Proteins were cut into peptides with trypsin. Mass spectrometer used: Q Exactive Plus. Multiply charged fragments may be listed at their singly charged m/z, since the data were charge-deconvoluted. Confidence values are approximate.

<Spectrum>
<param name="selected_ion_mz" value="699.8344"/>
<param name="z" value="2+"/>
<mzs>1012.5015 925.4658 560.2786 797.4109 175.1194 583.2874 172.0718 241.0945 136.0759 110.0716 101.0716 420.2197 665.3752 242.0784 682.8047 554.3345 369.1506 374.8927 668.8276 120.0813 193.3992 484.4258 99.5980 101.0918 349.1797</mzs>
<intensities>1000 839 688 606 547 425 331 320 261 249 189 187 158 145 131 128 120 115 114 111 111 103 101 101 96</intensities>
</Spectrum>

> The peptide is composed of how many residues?
Number of residues: 14.

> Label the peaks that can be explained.
Q immonium (101.07), Y immonium (136.08), b2 (172.07), y1 (175.12), b3-H2O (241.09), b3-NH3 (242.08), y3 (349.18), b4-H2O (369.15), y4 (420.22), y5 (583.29), y7 (797.41), y9 (925.47), y10 (1012.50)

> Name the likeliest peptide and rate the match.
NGSQSGATLYASSR
Probability: 99%